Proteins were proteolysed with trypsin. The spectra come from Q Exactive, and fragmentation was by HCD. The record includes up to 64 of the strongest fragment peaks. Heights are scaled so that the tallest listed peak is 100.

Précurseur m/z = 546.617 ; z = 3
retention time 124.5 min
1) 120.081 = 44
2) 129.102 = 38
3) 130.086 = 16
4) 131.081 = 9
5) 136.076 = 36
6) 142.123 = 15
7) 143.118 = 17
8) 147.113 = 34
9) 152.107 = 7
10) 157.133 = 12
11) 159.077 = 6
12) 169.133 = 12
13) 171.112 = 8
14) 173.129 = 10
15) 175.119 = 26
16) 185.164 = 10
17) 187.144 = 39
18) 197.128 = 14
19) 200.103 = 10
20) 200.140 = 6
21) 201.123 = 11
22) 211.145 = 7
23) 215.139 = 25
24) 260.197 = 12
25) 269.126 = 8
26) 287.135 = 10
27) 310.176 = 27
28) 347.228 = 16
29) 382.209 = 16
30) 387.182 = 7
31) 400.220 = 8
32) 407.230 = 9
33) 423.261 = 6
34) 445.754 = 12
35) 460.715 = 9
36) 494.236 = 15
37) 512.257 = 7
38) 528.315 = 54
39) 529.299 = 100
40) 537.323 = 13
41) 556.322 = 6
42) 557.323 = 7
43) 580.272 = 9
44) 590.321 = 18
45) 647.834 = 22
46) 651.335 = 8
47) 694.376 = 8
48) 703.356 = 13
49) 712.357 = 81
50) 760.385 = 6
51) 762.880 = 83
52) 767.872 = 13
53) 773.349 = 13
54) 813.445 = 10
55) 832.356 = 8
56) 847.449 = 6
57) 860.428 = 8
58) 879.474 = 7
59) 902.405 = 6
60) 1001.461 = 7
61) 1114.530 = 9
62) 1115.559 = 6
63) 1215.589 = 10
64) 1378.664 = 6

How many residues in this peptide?
Number of residues: 14.

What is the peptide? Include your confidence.
* LTEDADRVSEVLYK | 0.99

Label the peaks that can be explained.
y1-H2O at 129.102; y1-NH3 at 130.086; imm(Y) at 136.076; y1 at 147.113; a2 at 187.144; b2-H2O at 197.128; b2 at 215.139; y2 at 310.176; y3 at 423.261; b9++ at 494.236; y10++ at 590.321; y11++ at 647.834; y12-H2O++ at 703.356; y12++ at 712.357; y13++ at 762.880; b11 at 1215.589

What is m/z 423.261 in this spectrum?
The ion observed at m/z 423.261 is y3. It represents the last 3 residues (LYK), charge 1+.